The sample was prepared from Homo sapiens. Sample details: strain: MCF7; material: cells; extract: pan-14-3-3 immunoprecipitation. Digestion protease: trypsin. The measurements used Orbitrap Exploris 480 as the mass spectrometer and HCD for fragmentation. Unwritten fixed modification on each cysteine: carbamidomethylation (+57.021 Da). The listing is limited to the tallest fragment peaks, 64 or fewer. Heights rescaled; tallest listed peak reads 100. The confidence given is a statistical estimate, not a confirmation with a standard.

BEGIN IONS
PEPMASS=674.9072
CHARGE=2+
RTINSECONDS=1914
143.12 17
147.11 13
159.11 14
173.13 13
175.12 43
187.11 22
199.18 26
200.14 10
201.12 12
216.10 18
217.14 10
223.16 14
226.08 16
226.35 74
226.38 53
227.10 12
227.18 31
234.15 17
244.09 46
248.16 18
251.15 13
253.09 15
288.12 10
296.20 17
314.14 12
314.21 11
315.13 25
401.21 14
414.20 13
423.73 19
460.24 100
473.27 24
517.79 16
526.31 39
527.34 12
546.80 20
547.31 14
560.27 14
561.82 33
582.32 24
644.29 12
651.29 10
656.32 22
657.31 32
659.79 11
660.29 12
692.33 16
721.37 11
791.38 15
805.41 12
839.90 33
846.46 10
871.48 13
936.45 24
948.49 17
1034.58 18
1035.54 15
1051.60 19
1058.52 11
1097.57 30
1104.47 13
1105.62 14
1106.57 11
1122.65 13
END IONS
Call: IIAPANLERPVR
Probability correct: 0.90
Lower-ranked matches: none
Elemental formula: C60H105N19O16
From protein: Abl interactor 2 (ABI2, Q9NYB9)
Protein's organism: Homo sapiens
Fragment matches:
y1: 175.12
y4: 527.34
y9: 1051.60
y9++: 526.31
y10: 1122.65
y10++: 561.82
b2: 227.18
y9-NH3: 1034.58
y9-NH3++: 517.79
y10-NH3: 1105.62
a2: 199.18